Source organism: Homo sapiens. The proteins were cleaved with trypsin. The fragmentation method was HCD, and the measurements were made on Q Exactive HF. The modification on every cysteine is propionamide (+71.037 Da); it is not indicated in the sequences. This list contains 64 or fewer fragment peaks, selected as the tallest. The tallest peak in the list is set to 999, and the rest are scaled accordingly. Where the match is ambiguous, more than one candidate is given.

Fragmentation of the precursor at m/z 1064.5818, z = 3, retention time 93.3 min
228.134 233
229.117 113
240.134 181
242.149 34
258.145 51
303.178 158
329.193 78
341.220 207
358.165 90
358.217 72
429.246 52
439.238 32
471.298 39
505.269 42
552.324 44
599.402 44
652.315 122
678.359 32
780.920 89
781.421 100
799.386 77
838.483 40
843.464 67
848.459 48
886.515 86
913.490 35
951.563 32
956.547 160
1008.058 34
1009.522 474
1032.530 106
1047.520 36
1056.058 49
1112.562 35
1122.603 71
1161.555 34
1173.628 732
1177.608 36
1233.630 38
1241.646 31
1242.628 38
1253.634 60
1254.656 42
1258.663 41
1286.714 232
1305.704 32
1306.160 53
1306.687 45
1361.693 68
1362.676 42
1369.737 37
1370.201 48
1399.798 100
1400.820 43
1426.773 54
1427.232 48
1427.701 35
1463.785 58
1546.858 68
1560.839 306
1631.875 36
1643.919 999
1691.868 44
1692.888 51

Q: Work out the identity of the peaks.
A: y2 +QR at 303.178, y5 +PHD at 652.315, y6 +F at 799.386, y8 +PI at 1009.522, y8^2 at 505.269, y9 +I at 1122.603, y10 +M at 1253.634, y12 +PL at 1463.785, y13 +P at 1560.839, y13^2 at 780.920, y14 +M at 1691.868, y20^2 at 1177.608, y21^2 +Q at 1241.646, b2 +IN at 228.134, b3 +L at 341.220, b7 at 838.483, b8 +I at 951.563, b14 at 1631.875, b16^2 +PP at 913.490, y19-17^2 at 1112.562, int. LMI at 358.217, int. MPPL at 439.238, int. IPIF at 471.298, int. PPLMI at 552.324, y13^2 isotope at 781.421

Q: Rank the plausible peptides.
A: INLLQQQIQVQGHMPPLMIPIFPHDQR, probability 90%